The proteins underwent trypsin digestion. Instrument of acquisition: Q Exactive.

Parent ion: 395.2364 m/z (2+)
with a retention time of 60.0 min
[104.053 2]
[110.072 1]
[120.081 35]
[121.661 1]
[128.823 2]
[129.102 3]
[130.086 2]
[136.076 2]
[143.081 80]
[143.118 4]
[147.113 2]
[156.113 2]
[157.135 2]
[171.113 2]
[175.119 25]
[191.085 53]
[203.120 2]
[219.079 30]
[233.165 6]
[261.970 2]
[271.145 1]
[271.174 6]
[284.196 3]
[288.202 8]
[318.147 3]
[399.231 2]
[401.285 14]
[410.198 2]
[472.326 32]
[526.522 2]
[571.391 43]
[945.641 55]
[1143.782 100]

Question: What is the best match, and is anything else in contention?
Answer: SMVALLR
Confidence: 0.99

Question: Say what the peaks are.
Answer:
* 175.119 = y1
* 288.202 = y2
* 401.285 = y3
* 472.326 = y4
* 571.391 = y5
* 219.079 = b2
* 318.147 = b3
* 271.174 = y2-NH3
* 191.085 = a2
* 143.118 = internal VA-CO
* 171.113 = internal VA
* 284.196 = internal VAL
* 104.053 = immonium M

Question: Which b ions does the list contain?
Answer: b2 and b3.

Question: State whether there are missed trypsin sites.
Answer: None were missed.

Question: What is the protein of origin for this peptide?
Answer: Dynein axonemal heavy chain 2 (kl-2, Q5LJP0), residues 1999 to 2005; number of other genes with the same peptide: 1.

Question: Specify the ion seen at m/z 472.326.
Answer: The peak at m/z 472.326 is y4: the last 4 residues (ALLR), charge 1+.